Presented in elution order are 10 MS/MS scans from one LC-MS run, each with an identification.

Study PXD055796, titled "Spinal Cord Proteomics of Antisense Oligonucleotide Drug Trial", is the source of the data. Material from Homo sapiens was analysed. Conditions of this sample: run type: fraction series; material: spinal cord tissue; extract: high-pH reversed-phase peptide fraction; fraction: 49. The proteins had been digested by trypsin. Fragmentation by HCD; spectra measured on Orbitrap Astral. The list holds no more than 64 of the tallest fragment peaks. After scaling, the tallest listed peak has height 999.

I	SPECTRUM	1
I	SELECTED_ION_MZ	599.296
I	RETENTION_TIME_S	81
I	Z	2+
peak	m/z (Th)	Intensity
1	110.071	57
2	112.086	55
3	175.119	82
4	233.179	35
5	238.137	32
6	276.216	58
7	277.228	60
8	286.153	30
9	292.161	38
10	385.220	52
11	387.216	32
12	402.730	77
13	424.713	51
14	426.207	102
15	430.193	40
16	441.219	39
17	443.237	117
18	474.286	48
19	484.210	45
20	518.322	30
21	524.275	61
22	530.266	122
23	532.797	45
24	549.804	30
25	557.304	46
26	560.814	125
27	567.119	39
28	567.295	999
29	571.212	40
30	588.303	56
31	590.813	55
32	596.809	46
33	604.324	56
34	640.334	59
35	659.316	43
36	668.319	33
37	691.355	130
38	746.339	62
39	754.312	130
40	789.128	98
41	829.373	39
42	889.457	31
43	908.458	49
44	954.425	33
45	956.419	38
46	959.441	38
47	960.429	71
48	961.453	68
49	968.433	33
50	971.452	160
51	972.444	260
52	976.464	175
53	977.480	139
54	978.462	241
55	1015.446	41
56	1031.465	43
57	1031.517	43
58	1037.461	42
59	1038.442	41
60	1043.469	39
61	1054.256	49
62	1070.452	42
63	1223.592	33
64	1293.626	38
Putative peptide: (tmtpro)-M(ox)SESPNGR
Est. probability: 0.90
Lower-ranked matches: none close
Molecular formula: C41[13C]7H81N13[15N]2O18S; Taxon: Homo sapiens
Peak identities:
- 112.086: immonium R-NH3
- 175.119: y(1)
- 426.207: y(4)-NH3
- 443.237: y(4)
- 530.266: y(5)
- 567.295: precursor-CH4SO++
- 604.324: b(3)-CH4SO
- 640.334: a(3)
- 659.316: y(6)
- 668.319: b(3)
- 691.355: b(4)-CH4SO
- 746.339: y(7)

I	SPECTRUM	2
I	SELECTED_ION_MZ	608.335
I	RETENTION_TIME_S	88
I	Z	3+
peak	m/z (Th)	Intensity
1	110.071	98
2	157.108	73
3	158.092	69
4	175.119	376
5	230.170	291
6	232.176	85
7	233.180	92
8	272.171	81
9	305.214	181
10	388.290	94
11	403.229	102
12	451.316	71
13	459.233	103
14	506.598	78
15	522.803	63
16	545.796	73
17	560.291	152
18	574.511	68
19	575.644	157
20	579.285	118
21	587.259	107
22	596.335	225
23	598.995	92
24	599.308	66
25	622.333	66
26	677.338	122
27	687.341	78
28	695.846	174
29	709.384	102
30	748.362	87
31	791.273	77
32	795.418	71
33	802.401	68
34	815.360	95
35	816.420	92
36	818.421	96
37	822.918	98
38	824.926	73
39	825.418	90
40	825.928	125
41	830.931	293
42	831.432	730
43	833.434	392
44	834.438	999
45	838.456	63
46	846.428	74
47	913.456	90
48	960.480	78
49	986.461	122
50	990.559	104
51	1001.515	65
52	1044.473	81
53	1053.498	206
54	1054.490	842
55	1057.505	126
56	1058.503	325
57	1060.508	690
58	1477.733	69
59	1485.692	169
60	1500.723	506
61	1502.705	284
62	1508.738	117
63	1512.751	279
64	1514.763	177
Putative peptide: (tmtpro)-GEGERPAQNEK(tmtpro)
Est. probability: 0.90
Lower-ranked matches: none close
Molecular formula: C64[13C]14H129N19[15N]4O26; Taxon: Homo sapiens
Peak identities:
- 305.214: intact tag
- 403.229: y(4)-NH3++
- 451.316: y(1)
- 622.333: b(9)++
- 677.338: b(4)
- 816.420: b(5)-NH3
- 833.434: b(5)
- 913.456: b(6)-NH3
- 990.559: y(6)
- 1001.515: b(7)

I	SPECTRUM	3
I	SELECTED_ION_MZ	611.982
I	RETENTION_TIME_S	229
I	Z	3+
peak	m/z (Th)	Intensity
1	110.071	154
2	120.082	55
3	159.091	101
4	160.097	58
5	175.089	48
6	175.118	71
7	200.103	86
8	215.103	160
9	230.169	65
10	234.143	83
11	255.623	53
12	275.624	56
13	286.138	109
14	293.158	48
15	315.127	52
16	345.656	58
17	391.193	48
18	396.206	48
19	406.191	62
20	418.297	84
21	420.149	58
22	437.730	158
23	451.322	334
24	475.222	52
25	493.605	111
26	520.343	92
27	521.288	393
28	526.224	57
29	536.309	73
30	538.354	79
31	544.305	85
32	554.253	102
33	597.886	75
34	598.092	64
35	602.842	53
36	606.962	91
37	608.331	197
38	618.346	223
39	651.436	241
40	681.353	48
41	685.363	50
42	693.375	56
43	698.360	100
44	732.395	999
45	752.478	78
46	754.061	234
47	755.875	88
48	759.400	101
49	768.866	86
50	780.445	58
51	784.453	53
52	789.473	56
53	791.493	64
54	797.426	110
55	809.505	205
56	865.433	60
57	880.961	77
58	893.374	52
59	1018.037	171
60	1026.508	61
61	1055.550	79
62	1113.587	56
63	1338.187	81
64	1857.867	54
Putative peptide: (tmtpro)-TDPPIIEGNM(ox)EAAR
Est. probability: 0.90
Lower-ranked matches: none close
Molecular formula: C71[13C]7H129N19[15N]2O27S; Taxon: Homo sapiens
Peak identities:
- 175.118: y(1)
- 521.288: b(2)
- 618.346: b(3)
- 893.374: y(8)
- 1055.550: y(10)-CH4SO

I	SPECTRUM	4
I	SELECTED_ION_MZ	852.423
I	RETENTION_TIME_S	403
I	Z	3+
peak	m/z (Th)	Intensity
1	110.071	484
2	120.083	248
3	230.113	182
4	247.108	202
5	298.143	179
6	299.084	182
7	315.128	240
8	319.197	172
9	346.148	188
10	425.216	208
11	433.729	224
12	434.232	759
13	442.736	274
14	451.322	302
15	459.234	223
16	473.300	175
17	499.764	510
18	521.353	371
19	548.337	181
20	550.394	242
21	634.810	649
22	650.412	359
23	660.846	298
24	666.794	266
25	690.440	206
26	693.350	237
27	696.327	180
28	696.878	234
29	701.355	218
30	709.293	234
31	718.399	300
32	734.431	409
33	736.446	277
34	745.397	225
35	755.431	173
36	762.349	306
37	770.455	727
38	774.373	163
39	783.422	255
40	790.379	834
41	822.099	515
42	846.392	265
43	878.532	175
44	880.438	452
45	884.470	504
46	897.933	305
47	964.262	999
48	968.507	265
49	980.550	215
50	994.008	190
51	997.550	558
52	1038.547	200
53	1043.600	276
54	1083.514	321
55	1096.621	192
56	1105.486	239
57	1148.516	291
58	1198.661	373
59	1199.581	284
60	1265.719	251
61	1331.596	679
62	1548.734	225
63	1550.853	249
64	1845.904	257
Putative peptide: (tmtpro)-VDTYTLVQPEAEDHVESYR
Est. probability: 0.90
Lower-ranked matches: none close
Molecular formula: C106[13C]7H172N26[15N]2O39; Taxon: Homo sapiens
Peak identities:
- 110.071: immonium H
- 425.216: y(3)
- 755.431: a(4)
- 783.422: b(4)
- 790.379: y(6)
- 884.470: b(5)
- 997.550: b(6)
- 1096.621: b(7)
- 1105.486: y(9)
- 1331.596: y(11)

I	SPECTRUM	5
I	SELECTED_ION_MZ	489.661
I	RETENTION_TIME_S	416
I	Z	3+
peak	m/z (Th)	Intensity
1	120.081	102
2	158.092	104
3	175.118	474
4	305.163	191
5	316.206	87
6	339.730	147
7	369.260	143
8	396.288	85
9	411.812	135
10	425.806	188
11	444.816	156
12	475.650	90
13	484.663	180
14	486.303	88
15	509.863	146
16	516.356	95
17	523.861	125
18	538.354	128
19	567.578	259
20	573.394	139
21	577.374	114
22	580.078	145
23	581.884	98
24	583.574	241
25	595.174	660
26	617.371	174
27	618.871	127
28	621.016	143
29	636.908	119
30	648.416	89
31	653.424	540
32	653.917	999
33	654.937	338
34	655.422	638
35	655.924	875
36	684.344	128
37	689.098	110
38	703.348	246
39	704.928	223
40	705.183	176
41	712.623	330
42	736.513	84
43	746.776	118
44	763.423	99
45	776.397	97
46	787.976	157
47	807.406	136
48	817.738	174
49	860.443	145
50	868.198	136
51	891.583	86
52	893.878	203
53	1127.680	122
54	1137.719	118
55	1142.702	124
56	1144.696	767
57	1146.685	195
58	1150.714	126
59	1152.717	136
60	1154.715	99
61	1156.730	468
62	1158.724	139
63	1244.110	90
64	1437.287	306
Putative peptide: (tmtpro)-K(tmtpro)IPVVFR
Est. probability: 0.90
Lower-ranked matches: none close
Molecular formula: C58[13C]14H121N13[15N]4O14; Taxon: Homo sapiens
Peak identities:
- 120.081: immonium F
- 158.092: y(1)-NH3
- 175.118: y(1)
- 305.163: y(2)-NH3
- 369.260: b(1)++
- 425.806: b(2)++
- 523.861: b(4)++
- 573.394: b(5)++
- 617.371: y(5)

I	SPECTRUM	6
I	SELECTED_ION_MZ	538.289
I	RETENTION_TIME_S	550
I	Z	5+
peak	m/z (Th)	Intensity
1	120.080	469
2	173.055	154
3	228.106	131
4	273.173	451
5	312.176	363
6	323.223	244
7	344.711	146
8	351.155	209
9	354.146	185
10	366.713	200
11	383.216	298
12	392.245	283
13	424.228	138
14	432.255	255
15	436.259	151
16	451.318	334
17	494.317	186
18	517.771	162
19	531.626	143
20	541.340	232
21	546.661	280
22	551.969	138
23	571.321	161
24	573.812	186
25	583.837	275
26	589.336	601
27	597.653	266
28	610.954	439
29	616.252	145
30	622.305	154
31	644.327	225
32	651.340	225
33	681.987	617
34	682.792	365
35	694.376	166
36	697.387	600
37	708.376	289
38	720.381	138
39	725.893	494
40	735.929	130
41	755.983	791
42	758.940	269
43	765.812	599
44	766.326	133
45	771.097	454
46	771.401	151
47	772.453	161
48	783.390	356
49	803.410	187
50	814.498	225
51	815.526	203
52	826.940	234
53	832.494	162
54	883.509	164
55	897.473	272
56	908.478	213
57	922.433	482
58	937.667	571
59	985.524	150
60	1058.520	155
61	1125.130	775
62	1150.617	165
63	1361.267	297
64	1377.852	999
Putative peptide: (tmtpro)-MNTVFHIWK(tmtpro)YDNFAHR
Est. probability: 0.99
Lower-ranked matches: none close
Molecular formula: C113[13C]14H185N29[15N]4O29S; Taxon: Homo sapiens
Peak identities:
- 120.080: immonium F
- 312.176: y(2)
- 383.216: y(3)
- 436.259: b(1)
- 517.771: b(6)++
- 551.969: y(10)+++
- 589.336: b(9)+++
- 597.653: y(11)+++
- 644.327: y(5)
- 651.340: b(3)
- 883.509: b(9)++
- 897.473: b(5)
- 922.433: y(7)

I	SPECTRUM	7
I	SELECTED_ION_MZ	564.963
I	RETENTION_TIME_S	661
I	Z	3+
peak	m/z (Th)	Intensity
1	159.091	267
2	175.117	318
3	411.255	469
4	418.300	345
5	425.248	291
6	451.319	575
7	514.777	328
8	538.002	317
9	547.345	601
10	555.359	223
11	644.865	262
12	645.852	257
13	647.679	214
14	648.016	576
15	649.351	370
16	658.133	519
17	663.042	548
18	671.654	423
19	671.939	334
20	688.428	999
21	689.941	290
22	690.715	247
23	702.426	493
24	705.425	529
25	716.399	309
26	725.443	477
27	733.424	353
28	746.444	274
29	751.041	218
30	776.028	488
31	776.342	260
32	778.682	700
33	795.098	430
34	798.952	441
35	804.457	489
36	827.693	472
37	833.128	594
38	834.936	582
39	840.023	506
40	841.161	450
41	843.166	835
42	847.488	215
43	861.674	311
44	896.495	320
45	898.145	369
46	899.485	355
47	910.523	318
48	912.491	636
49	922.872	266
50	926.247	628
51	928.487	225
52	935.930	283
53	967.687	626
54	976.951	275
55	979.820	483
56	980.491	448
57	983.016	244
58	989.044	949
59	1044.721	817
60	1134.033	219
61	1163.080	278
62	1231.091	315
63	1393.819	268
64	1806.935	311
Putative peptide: (tmtpro)-LEWAIDEDELR
Est. probability: 0.90
Lower-ranked matches: none close
Molecular formula: C69[13C]7H118N16[15N]2O25; Taxon: Homo sapiens
Peak identities:
- 159.091: immonium W
- 175.117: y(1)
- 418.300: b(1)
- 547.345: b(2)
- 705.425: a(3)
- 733.424: b(3)
- 776.342: y(6)
- 804.457: b(4)

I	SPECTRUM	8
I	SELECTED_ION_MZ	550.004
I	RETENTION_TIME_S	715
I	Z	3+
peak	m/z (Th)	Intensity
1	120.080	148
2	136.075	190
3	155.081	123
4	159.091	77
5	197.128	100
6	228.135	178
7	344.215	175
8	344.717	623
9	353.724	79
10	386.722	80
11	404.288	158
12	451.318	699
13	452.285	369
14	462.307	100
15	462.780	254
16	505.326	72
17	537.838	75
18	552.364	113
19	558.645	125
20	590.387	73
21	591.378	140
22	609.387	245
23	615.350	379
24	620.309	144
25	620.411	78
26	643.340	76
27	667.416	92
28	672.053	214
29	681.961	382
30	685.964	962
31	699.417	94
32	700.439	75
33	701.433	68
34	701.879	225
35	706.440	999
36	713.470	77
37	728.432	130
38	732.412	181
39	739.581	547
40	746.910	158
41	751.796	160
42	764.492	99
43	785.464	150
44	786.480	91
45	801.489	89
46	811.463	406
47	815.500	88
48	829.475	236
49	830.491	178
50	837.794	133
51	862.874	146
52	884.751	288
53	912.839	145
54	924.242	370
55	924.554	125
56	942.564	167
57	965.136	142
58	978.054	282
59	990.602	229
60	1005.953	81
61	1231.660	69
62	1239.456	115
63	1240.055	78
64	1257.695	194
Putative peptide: (tmtpro)-FYLTLPGTK(tmtpro)
Est. probability: 0.99
Lower-ranked matches: none close
Molecular formula: C67[13C]14H128N12[15N]4O19; Taxon: Homo sapiens
Peak identities:
- 120.080: immonium F
- 136.075: immonium Y
- 344.717: y(4)-H2O++
- 353.724: y(4)++
- 451.318: y(1)
- 452.285: b(1)
- 552.364: y(2)
- 591.378: y(3)-H2O
- 609.387: y(3)
- 615.350: b(2)
- 700.439: a(3)
- 706.440: y(4)
- 728.432: b(3)
- 811.463: b(4)-H2O
- 829.475: b(4)
- 924.554: b(5)-H2O
- 942.564: b(5)

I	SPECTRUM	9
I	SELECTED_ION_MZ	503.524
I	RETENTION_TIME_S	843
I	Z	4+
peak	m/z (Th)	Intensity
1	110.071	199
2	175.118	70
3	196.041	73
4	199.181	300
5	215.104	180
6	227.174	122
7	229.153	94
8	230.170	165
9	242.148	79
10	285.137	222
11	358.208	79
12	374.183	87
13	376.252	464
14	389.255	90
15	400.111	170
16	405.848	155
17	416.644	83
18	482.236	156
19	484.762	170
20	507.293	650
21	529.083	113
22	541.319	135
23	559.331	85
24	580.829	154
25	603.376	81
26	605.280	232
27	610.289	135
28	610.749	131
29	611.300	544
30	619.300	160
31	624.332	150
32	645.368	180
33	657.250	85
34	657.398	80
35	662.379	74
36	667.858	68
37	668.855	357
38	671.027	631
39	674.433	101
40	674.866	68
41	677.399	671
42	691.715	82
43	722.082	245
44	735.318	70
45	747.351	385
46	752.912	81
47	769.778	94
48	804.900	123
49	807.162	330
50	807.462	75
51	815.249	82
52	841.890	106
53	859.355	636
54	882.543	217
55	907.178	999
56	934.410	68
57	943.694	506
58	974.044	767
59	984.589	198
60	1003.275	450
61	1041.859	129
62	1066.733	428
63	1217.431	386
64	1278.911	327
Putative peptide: (tmtpro)-AMVALIDVFHQYSGR
Est. probability: 0.99
Lower-ranked matches: none close
Molecular formula: C85[13C]7H144N22[15N]2O24S; Taxon: Homo sapiens
Peak identities:
- 110.071: immonium H
- 175.118: y(1)
- 374.183: y(6)++
- 376.252: b(1)
- 482.236: y(4)
- 507.293: b(2)
- 610.289: y(5)
- 611.300: y(10)++
- 667.858: y(11)++
- 671.027: precursor+++
- 677.399: b(4)
- 747.351: y(6)
- 752.912: y(13)++

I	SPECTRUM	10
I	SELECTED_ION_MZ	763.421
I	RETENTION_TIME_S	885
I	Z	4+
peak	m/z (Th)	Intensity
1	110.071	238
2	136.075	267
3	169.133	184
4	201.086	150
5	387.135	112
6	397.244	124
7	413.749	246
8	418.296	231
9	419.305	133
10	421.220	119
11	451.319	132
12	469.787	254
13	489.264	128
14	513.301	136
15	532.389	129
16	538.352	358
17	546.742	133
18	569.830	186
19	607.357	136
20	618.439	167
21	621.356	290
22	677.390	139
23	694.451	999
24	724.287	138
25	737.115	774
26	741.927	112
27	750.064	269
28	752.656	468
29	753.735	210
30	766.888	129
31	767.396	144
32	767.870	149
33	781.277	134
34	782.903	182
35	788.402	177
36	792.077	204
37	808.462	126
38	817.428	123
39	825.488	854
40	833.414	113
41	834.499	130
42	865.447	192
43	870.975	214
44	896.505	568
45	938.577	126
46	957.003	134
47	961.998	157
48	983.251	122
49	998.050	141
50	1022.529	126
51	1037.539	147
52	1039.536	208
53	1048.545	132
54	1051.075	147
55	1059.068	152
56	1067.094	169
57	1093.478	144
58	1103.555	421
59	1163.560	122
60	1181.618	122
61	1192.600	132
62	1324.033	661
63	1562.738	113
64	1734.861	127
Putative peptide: (tmtpro)-LLYMLAEALPVSHGAHFSGDVSK(tmtpro)
Est. probability: 0.90
Lower-ranked matches: none close
Molecular formula: C127[13C]14H222N30[15N]4O38S; Taxon: Homo sapiens
Peak identities:
- 110.071: immonium H
- 136.075: immonium Y
- 397.244: internal LPVS
- 418.296: b(1)
- 421.220: internal PVSH
- 451.319: y(1)
- 538.352: y(2)
- 694.451: b(3)
- 766.888: y(12)++
- 767.396: y(12)++ iso1
- 825.488: b(4)
- 896.505: y(6)
- 938.577: b(5)
- 957.003: y(16)++
- 1048.545: y(18)-NH3++